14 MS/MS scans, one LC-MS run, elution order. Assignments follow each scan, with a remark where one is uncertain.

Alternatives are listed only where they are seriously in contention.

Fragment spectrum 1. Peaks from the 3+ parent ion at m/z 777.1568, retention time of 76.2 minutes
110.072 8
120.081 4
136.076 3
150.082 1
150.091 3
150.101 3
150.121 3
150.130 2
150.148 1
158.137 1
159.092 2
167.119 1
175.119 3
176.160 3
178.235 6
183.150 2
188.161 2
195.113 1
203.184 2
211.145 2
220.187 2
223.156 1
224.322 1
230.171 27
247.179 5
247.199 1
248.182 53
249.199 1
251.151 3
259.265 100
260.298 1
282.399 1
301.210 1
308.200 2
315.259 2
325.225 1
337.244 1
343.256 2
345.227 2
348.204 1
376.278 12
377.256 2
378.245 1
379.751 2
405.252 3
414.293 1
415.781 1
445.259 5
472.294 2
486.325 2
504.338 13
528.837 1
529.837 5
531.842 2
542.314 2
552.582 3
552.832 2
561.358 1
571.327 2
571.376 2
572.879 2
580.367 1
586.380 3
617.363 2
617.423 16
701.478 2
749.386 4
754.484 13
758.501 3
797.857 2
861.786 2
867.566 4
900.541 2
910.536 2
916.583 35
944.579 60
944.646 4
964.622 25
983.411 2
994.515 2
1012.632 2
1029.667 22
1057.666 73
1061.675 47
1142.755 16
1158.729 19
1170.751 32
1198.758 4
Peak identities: 376.278 [y1], 504.338 [y2], 617.423 [y3], 754.484 [y4], 867.566 [y5], 964.622 [y6], 1061.675 [y7], 1158.729 [y8], 701.478 [b2], 758.501 [b3], 379.751 [b3++], 944.579 [b4], 1057.666 [b5], 1170.751 [b6], 486.325 [y2-H2O], 916.583 [a4], 1029.667 [a5], 1142.755 [a6], 167.119 [int. PP-CO], 183.150 [int. IP-CO], 195.113 [int. PP], 211.145 [int. IP], 223.156 [int. LH-CO], 251.151 [int. LH], 308.200 [int. IPP], 348.204 [int. PLH], 405.252 [int. IPPP], 445.259 [int. PPLH], 542.314 [int. PPPLH], 110.072 [imm. H], 159.092 [imm. W], 230.171 [cleaved tag]
Likeliest peptide: (+229.16)-NK(+229.16)GWLIPPPLHLQK(+229.16) with an M+1 precursor - very high
PTMs: a TMT 6/10/11-plex tag on the N-terminus, a TMT 6/10/11-plex tag on K2 and a TMT 6/10/11-plex tag on K14 | Calculated monoisotopic mass: 2327.4450 Da

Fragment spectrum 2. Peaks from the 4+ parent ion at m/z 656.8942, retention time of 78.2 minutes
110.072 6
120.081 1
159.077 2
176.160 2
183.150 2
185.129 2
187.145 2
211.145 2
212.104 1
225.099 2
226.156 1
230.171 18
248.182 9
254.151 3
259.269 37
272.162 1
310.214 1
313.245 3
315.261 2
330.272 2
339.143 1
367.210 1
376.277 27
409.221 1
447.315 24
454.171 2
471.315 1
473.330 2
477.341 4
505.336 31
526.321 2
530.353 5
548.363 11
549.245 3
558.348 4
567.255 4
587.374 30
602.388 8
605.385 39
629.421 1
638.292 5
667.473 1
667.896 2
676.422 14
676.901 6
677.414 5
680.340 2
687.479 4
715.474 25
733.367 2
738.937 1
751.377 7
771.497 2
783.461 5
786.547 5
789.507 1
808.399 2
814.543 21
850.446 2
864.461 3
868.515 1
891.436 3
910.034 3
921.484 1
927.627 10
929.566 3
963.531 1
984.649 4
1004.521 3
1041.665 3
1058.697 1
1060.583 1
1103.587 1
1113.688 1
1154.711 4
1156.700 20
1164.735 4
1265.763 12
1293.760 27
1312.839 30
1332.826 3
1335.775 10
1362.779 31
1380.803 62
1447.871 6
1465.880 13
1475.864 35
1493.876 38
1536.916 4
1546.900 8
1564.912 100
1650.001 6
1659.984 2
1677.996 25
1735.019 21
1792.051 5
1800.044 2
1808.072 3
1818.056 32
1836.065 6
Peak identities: 376.277 [y1], 447.315 [y2], 548.363 [y3], 605.385 [y4], 676.422 [y5], 789.507 [y6], 505.336 [b2], 602.388 [b3], 715.474 [b4], 814.543 [b5], 927.627 [b6], 984.649 [b7], 1041.665 [b8], 1156.700 [b9], 1293.760 [b10], 1493.876 [b12], 1564.912 [b13], 1677.996 [b14], 1735.019 [b15], 1836.065 [b16], 530.353 [y3-H2O], 587.374 [y4-H2O], 771.497 [y6-H2O], 929.566 [y8-H2O], 1113.688 [y10-H2O], 1362.779 [b11-H2O], 1475.864 [b12-H2O], 1546.900 [b13-H2O], 1659.984 [b14-H2O], 1818.056 [b16-H2O], 330.272 [a1], 477.341 [a2], 687.479 [a4], 786.547 [a5], 1265.763 [a10], 1465.880 [a12], 1536.916 [a13], 1650.001 [a14], 1808.072 [a16], 159.077 [int. GT], 183.150 [int. PL-CO], 185.129 [int. IA], 211.145 [int. PL], 225.099 [int. HS], 254.151 [int. SIA-H2O], 272.162 [int. SIA], 310.214 [int. PLV], 409.221 [int. HSIA], 110.072 [imm. H], 120.081 [imm. F], 230.171 [cleaved tag]
Likeliest peptide: K(+229.16)FPLVLGGDHSIAIGTLAGTAK(+229.16) - very high
PTMs: a TMT 6/10/11-plex tag on K1 and a TMT 6/10/11-plex tag on K22 | Calculated monoisotopic mass: 2623.5467 Da

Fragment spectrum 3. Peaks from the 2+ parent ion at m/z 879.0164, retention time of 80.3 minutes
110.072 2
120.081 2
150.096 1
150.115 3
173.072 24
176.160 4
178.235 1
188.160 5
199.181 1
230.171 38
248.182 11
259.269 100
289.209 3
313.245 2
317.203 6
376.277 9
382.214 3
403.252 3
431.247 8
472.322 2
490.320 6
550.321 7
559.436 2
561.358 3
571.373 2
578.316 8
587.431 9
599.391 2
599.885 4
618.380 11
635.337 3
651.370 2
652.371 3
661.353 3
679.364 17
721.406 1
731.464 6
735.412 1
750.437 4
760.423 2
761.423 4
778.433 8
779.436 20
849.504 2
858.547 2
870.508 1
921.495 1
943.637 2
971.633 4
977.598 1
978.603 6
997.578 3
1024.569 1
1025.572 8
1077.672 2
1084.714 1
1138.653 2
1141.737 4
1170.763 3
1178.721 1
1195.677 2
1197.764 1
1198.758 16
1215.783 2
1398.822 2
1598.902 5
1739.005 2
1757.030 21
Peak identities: 376.277 [y1], 490.320 [y2], 561.358 [y3], 618.380 [y4], 731.464 [y5], 977.598 [y7], 317.203 [b1], 431.247 [b2], 578.316 [b3], 679.364 [b4], 778.433 [b5], 1024.569 [b7], 661.353 [b4-H2O], 760.423 [b5-H2O], 289.209 [a1], 403.252 [a2], 550.321 [a3], 651.370 [a4], 750.437 [a5], 120.081 [imm. F], 230.171 [cleaved tag], 652.371 [a4 isotope], 761.423 [b5-H2O isotope], 779.436 [b5 isotope], 978.603 [y7 isotope], 1025.572 [b7 isotope]
Likeliest peptide: (+229.16)-SNFTVVFLGANK(+229.16) with an M+2 precursor - very high
PTMs: a TMT 6/10/11-plex tag on the N-terminus and a TMT 6/10/11-plex tag on K12 | Calculated monoisotopic mass: 1754.0133 Da

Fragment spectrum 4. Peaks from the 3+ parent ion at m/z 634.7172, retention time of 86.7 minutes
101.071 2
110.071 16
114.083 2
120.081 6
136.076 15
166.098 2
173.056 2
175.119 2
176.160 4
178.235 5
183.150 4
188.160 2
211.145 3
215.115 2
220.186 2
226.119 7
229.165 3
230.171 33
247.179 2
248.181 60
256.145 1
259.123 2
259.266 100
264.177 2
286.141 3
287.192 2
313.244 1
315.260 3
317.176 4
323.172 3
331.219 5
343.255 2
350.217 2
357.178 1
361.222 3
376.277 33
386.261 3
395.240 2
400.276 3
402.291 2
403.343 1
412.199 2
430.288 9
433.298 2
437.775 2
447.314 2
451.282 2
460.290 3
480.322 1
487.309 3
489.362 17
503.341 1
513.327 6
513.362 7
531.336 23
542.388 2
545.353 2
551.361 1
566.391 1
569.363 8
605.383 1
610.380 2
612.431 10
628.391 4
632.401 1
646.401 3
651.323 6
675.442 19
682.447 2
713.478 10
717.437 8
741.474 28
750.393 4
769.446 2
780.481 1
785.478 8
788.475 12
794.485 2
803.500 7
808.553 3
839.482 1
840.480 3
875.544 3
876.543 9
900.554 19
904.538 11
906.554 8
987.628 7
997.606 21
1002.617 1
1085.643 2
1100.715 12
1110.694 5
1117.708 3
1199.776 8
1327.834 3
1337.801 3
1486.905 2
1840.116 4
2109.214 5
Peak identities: 376.277 [y1], 489.362 [y2], 675.442 [y3], 803.500 [y4], 900.554 [y5], 997.606 [y6], 331.219 [b1], 430.288 [b2], 531.336 [b3], 628.391 [b4], 741.474 [b5], 904.538 [b6], 513.327 [b3-H2O], 610.380 [b4-H2O], 402.291 [a2], 503.341 [a3], 713.478 [a5], 876.543 [a6], 323.172 [int. PPQ], 412.199 [int. PQW], 101.071 [imm. Q], 136.076 [imm. Y], 230.171 [cleaved tag]
Likeliest peptide: (+229.16)-TVTPLYPPQWLK(+229.16) with an M+1 precursor - very high
PTMs: a TMT 6/10/11-plex tag on the N-terminus and a TMT 6/10/11-plex tag on K12 | Calculated monoisotopic mass: 1900.1228 Da

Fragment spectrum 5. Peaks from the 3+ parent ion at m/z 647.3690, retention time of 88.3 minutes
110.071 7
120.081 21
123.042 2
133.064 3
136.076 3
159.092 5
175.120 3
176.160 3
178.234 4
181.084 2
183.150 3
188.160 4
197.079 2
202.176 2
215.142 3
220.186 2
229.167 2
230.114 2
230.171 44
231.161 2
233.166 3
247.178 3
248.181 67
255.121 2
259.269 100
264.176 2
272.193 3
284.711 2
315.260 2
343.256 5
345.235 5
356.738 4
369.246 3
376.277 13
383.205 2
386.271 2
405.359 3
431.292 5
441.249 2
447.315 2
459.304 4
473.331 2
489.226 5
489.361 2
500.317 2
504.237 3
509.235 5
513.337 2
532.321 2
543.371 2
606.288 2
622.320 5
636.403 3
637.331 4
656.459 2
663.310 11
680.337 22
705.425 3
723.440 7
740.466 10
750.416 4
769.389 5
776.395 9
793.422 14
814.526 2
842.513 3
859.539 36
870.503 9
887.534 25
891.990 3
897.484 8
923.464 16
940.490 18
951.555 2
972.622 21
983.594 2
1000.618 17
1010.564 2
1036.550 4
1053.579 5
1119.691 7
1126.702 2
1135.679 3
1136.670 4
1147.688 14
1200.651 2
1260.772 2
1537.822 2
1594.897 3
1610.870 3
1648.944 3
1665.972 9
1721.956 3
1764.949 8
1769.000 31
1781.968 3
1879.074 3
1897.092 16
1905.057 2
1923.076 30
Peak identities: 376.277 [y1], 489.361 [y2], 636.403 [y3], 343.256 [b1], 543.371 [b3], 656.459 [b4], 814.526 [b6], 315.260 [a1], 159.092 [imm. W], 230.171 [cleaved tag]
Likeliest peptide: (+229.16)-ISLITGWSSEM(+15.99)LK(+229.16) with an M+1 precursor - moderate

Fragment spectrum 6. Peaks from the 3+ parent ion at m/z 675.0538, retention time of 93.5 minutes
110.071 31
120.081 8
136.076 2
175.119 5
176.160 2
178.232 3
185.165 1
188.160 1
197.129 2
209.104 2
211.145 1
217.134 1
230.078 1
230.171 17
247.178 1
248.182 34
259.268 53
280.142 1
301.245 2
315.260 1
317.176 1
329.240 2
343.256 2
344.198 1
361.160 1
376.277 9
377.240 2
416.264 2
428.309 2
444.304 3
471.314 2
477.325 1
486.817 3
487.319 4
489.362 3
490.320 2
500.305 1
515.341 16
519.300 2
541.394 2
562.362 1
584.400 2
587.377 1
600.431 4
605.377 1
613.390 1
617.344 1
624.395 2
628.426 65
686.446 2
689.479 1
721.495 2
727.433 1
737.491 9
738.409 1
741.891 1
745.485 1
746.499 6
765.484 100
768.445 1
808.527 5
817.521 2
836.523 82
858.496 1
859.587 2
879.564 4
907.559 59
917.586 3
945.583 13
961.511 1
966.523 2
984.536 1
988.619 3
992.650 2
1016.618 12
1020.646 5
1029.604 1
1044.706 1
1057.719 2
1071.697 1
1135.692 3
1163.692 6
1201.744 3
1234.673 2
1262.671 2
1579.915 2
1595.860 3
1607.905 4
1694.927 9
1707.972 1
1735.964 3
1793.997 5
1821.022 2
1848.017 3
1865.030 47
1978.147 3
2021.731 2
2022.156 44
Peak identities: no ion series assigned
Likeliest peptide: unidentified

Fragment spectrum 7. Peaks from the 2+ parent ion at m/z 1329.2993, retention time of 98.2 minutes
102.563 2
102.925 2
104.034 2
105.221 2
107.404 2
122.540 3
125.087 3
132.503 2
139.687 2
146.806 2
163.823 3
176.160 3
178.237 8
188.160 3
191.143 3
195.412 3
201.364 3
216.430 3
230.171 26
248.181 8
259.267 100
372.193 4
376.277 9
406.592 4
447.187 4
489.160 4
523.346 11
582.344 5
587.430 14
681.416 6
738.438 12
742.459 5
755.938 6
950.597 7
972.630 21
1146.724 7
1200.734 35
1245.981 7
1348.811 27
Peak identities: 376.277 [y1], 523.346 [y2], 681.416 [y4], 738.438 [y5], 950.597 [y7], 1146.724 [y9], 587.430 [b1], 972.630 [b5], 1200.734 [b7], 755.938 [b9++], 230.171 [cleaved tag]
Likeliest peptide: (+229.16)-K(+229.16)GTLNVEFYPVLVGSAFK(+229.16) with an M+1 precursor - high
PTMs: a TMT 6/10/11-plex tag on the N-terminus, a TMT 6/10/11-plex tag on K1 and a TMT 6/10/11-plex tag on K18 | Calculated monoisotopic mass: 2655.5608 Da

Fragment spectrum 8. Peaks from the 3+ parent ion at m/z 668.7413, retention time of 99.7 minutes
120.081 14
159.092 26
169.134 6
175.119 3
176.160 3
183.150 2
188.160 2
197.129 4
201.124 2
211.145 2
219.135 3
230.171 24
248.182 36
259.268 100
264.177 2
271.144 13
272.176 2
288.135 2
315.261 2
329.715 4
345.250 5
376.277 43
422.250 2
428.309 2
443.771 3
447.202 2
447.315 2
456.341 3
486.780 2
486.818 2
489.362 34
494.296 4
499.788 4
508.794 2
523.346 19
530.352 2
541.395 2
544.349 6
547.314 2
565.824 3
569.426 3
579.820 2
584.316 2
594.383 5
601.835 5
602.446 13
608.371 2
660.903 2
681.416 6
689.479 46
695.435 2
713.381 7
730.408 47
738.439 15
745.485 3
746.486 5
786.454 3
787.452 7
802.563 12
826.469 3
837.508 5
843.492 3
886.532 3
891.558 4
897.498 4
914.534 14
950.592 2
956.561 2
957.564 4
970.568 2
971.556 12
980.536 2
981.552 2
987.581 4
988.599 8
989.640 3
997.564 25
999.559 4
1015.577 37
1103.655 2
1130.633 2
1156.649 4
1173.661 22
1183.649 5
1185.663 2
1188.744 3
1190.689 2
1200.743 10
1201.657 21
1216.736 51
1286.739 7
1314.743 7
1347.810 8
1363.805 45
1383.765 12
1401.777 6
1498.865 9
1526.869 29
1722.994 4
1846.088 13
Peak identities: 376.277 [y1], 489.362 [y2], 602.446 [y3], 689.479 [y4], 802.563 [y5], 730.408 [b4], 843.492 [b5], 422.250 [b5++], 914.534 [b6], 1015.577 [b7], 1201.657 [b8], 1314.743 [b9], 1401.777 [b10], 713.381 [b4-NH3], 826.469 [b5-NH3], 897.498 [b6-NH3], 997.564 [b7-H2O], 1183.649 [b8-H2O], 1383.765 [b10-H2O], 886.532 [a6], 987.581 [a7], 1173.661 [a8], 1286.739 [a9], 159.092 [imm. W], 230.171 [cleaved tag]
Likeliest peptide: (+229.16)-TRQDLATWLSLLK(+229.16) with an M+1 precursor - very high
PTMs: a TMT 6/10/11-plex tag on the N-terminus and a TMT 6/10/11-plex tag on K13 | Calculated monoisotopic mass: 2002.1981 Da

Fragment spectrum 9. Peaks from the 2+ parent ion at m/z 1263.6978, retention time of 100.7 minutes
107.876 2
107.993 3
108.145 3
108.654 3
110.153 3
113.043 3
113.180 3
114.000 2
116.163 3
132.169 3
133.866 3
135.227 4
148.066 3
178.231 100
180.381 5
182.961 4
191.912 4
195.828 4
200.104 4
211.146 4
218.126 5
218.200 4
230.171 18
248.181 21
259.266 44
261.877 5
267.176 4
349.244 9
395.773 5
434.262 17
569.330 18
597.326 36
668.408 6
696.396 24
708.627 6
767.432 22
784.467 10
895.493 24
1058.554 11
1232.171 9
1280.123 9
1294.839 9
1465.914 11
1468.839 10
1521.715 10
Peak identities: 434.262 [b2], 597.326 [b3], 696.396 [b4], 767.432 [b5], 895.493 [b6], 1058.554 [b7], 349.244 [a1], 569.330 [a3], 230.171 [cleaved tag]
Likeliest peptide: (+229.16)-FGYVAQYPLTSTQVLAPVWR with an M+1 precursor - moderate

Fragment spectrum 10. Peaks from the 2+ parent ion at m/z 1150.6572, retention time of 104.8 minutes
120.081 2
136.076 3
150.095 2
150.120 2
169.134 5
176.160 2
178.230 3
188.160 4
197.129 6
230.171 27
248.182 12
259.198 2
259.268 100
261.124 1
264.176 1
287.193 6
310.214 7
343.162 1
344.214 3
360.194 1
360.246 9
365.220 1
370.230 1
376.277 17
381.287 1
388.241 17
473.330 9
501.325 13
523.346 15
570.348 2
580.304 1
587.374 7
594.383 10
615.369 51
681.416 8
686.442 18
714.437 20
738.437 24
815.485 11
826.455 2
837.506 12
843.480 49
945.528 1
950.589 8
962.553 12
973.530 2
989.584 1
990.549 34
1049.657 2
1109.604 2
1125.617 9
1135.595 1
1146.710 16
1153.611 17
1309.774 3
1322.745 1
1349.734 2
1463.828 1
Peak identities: 376.277 [y1], 523.346 [y2], 594.383 [y3], 681.416 [y4], 738.437 [y5], 837.506 [y6], 950.589 [y7], 1049.657 [y8], 1146.710 [y9], 1309.774 [y10], 287.193 [b1], 388.241 [b2], 501.325 [b3], 615.369 [b4], 714.437 [b5], 843.480 [b6], 990.549 [b7], 1153.611 [b8], 1349.734 [b10], 370.230 [b2-H2O], 826.455 [b6-NH3], 973.530 [b7-NH3], 1135.595 [b8-H2O], 259.198 [a1], 360.246 [a2], 473.330 [a3], 587.374 [a4], 686.442 [a5], 815.485 [a6], 962.553 [a7], 1125.617 [a8], 169.134 [int. PV-CO], 197.129 [int. PV], 261.124 [int. YP], 310.214 [int. PVL], 343.162 [int. NVE], 360.194 [int. YPV], 120.081 [imm. F], 136.076 [imm. Y], 230.171 [cleaved tag]
Likeliest peptide: (+229.16)-GTLNVEFYPVLVGSAFK(+229.16) with an M+1 precursor - very high
PTMs: a TMT 6/10/11-plex tag on the N-terminus and a TMT 6/10/11-plex tag on K17 | Calculated monoisotopic mass: 2298.3030 Da

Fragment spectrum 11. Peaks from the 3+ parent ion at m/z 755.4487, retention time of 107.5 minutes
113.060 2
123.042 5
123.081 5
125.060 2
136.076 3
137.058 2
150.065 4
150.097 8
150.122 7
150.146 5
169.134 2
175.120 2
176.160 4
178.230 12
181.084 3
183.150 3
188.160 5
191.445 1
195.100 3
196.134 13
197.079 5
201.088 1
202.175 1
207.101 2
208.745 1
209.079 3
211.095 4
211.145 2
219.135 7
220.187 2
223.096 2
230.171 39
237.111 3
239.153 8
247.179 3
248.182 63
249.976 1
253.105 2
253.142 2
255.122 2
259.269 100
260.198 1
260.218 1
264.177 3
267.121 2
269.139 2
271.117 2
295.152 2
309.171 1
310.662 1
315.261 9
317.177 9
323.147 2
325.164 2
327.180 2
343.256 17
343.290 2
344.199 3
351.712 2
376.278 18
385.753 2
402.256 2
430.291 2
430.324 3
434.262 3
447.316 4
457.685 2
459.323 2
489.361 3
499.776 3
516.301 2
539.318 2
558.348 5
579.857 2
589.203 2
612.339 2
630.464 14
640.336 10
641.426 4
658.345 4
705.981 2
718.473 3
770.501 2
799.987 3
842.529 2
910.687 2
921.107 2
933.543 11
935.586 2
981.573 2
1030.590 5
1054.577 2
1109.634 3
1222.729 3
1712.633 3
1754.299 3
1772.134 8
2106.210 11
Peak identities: 376.278 [y1], 981.573 [y7], 1109.634 [y8], 1222.729 [y9], 343.256 [b1], 430.291 [b2], 558.348 [b3], 770.501 [b5], 315.261 [a1], 230.171 [cleaved tag]
Likeliest peptide: (+229.16)-LSQLVAEAIQFGTSGRK(+229.16) with an M+1 precursor - moderate

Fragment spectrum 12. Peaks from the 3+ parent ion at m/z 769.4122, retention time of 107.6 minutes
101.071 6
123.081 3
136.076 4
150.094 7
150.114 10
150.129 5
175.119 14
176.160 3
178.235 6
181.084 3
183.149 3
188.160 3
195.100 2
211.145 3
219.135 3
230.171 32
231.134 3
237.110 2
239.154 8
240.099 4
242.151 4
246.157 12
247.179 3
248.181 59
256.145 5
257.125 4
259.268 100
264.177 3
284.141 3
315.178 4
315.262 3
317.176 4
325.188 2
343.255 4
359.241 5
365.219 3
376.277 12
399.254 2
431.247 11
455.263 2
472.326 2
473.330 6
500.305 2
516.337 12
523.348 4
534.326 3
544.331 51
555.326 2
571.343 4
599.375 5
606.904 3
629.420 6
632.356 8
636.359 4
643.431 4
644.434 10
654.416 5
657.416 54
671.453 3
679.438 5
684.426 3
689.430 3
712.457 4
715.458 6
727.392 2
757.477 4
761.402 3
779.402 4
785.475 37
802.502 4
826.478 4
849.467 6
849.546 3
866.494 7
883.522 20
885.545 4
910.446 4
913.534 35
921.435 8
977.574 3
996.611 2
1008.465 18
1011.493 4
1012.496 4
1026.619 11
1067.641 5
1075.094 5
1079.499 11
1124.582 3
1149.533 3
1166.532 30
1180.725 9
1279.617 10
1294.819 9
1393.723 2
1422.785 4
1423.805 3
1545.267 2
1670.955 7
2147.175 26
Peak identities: 175.119 [y1], 246.157 [y2], 359.241 [y3], 472.326 [y4], 632.356 [y5], 761.402 [y6], 921.435 [y7], 1008.465 [y8], 1079.499 [y9], 1166.532 [y10], 1279.617 [y11], 431.247 [b2], 544.331 [b3], 657.416 [b4], 785.475 [b5], 913.534 [b6], 1026.619 [b7], 516.337 [a3], 629.420 [a4], 757.477 [a5], 885.545 [a6], 101.071 [imm. Q], 230.171 [cleaved tag]
Likeliest peptide: (+229.16)-SNLLQQLISASC(+57.02)EC(+57.02)IIAR with an M+1 precursor - very high
PTMs: a TMT 6/10/11-plex tag on the N-terminus, carbamidomethylation on C12 and carbamidomethylation on C14 | Calculated monoisotopic mass: 2304.2133 Da

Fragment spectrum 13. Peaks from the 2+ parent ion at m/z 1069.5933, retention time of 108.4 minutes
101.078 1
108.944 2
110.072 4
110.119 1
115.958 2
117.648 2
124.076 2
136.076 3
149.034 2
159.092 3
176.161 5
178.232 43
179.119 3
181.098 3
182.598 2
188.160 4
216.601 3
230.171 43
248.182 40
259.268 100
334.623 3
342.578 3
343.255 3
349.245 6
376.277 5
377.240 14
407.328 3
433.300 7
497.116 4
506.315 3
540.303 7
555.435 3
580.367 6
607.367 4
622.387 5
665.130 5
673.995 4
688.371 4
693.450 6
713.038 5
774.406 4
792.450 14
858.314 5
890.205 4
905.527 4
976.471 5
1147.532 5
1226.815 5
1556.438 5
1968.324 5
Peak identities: 376.277 [y1], 433.300 [y2], 580.367 [y3], 693.450 [y4], 377.240 [b1], 540.303 [b2], 774.406 [b4], 976.471 [b6], 1147.532 [b8], 349.245 [a1], 136.076 [imm. Y], 230.171 [cleaved tag]
Likeliest peptide: (+229.16)-FYFSSDGNALLLFGK(+229.16) with an M+1 precursor - very high
PTMs: a TMT 6/10/11-plex tag on the N-terminus and a TMT 6/10/11-plex tag on K15 | Calculated monoisotopic mass: 2136.1661 Da

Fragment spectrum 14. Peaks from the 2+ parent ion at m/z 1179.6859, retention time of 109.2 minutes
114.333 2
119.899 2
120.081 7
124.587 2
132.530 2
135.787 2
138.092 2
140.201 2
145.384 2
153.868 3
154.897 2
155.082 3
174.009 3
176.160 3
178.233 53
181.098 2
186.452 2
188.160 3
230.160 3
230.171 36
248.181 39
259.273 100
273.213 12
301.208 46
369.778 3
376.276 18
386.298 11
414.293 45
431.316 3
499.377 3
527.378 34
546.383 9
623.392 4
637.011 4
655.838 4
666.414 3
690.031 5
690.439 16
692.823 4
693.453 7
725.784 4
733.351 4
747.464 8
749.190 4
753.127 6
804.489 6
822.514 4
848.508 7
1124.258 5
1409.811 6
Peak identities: 376.276 [y1], 546.383 [y3], 693.453 [y4], 301.208 [b1], 414.293 [b2], 527.378 [b3], 690.439 [b4], 747.464 [b5], 848.508 [b6], 804.489 [y5-NH3], 273.213 [a1], 386.298 [a2], 499.377 [a3], 120.081 [imm. F], 230.171 [cleaved tag]
Likeliest peptide: (+229.16)-AILYGTTPTFLEQFGLK(+229.16) with an M+1 precursor - high
PTMs: a TMT 6/10/11-plex tag on the N-terminus and a TMT 6/10/11-plex tag on K17 | Calculated monoisotopic mass: 2356.3448 Da

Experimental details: The sample was taken from Bacillus subtilis PY79. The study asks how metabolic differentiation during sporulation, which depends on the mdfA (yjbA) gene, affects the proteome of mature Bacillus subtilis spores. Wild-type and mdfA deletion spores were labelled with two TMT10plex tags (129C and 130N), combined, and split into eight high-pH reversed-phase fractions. Sample details: strain: PY79; material: mature spores; extract: high pH reversed-phase peptide fraction; fraction: 8. enzyme=trypsin. Data were collected on Orbitrap Fusion.